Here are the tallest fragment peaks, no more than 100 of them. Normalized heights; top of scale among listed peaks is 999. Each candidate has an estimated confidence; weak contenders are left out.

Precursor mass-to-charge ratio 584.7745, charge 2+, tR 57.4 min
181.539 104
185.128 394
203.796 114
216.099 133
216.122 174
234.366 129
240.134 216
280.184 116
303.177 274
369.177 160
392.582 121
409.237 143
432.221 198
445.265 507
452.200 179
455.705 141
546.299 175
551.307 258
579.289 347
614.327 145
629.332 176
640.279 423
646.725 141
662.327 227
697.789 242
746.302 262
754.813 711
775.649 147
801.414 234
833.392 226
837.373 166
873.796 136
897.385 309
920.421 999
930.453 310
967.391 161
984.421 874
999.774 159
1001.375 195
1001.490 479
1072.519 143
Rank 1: ALSGNM(ox)FEQR
Conf.: secure
Lower-ranked matches: -
Modifications: oxidation on M6
Elemental formula: C48H77N15O17S
Calculated monoisotopic mass: 1167.5343 Da
Precursor error: +0.2 ppm
Explained intensity: 37%
Bond coverage: 5 of 9
Order not shown by the fragments: A1-L2, G4-M6, Q9-R10
Interpreted peaks: 185.128 is b2+, 303.177 is y2+, 432.221 is y3+, 579.289 is y4+, 662.327 is y5-CH4SO+, 833.392 is y7-CH4SO+, 897.385 is y7+, 920.421 is y8-CH4SO+, 967.391 is y8-NH3+, 984.421 is y8+

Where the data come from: Organism of origin: Chlorobaculum tepidum TLS. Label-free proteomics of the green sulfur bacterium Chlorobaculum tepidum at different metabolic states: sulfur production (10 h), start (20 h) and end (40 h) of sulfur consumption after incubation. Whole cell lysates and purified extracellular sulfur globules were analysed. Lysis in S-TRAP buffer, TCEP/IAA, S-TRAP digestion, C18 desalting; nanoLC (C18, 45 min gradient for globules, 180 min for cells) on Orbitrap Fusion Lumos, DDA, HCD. The sample: material: whole cell lysate; time: 20 hours post incubation. Proteolysis: trypsin. Fragmentation | HCD.